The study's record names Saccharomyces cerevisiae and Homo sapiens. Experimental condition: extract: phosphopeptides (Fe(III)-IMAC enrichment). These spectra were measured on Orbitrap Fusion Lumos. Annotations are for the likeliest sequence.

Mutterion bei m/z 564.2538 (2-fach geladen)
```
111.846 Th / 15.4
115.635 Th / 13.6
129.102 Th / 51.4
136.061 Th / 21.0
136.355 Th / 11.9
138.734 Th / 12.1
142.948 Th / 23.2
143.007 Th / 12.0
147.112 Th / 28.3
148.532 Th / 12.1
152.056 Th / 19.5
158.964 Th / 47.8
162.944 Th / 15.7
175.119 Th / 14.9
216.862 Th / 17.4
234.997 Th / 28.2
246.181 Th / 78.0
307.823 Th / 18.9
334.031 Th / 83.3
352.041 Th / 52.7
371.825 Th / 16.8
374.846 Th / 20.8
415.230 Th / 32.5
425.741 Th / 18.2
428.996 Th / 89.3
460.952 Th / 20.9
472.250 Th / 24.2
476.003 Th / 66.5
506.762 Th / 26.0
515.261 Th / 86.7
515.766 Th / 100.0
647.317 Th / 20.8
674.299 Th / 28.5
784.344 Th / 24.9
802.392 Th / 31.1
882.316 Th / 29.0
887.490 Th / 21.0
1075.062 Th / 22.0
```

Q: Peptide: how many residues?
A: It has 9 residues.

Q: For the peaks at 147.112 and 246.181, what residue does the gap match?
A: The gap comes to 99.069. The residue that fits is valine (V), residue mass 99.068.

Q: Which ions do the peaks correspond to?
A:
ion	m/z
y1-18	129.10
y1	147.11
y2	246.18
prec-98^2+	515.26
prec-98^2+ iso1	515.77
y6-98	674.30
b7-98	784.34
y7-98	802.39
b7	882.32

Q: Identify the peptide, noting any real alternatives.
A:
- LNKS[Phospho]EDDVK, 99%

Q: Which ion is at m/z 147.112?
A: Peak m/z 147.112 -> y1: the last residue (K), charge 1+.

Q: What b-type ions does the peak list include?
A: b7.

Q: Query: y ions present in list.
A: y1 and y2.

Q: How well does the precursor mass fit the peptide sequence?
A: The error is +2.0 ppm relative to the theoretical m/z of 564.2526.